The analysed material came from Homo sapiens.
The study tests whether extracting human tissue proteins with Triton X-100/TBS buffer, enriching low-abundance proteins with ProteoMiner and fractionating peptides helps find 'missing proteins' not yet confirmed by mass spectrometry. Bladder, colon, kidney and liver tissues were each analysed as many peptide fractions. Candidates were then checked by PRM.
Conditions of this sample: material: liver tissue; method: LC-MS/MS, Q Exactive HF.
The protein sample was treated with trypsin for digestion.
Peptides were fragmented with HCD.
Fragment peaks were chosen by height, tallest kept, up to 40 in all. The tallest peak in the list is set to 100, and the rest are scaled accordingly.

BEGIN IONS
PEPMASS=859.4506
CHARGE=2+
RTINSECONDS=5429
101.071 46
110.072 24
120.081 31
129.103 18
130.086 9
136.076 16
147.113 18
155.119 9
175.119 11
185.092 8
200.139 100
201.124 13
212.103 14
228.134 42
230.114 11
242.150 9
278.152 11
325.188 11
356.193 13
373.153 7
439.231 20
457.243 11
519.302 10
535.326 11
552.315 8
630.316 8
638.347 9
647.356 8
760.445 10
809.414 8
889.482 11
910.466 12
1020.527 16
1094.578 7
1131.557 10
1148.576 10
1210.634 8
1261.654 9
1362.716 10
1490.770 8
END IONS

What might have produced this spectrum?
#1 [+43.0058]-AIQTLQMELQQIMK (prob. 0.99)

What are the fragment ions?
101.07 -> Q immonium, 129.10 -> y1-H2O, 130.09 -> y1-NH3, 147.11 -> y1, 200.14 -> a2, 212.10 -> internal-QT-H2O, 228.13 -> b2, 230.11 -> internal-QT, 242.15 -> internal-IQ, 278.15 -> y2, 356.19 -> b3, 439.23 -> b4-H2O, 457.24 -> b4, 519.30 -> y4, 552.32 -> b5-H2O, 630.32 -> y5-NH3, 647.36 -> y5, 760.45 -> y6, 889.48 -> y7, 1020.53 -> y8, 1131.56 -> y9-NH3, 1148.58 -> y9, 1261.65 -> y10, 1362.72 -> y11, 1490.77 -> y12

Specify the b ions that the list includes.
b2, b3 and b4.

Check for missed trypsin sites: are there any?
None.

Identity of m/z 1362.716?
The signal at m/z 1362.716 is annotated y11: the last 11 residues (TLQMELQQIMK), charge 1+.

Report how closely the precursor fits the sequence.
The mass error is -2.1 ppm, as the calculated m/z is 859.4524.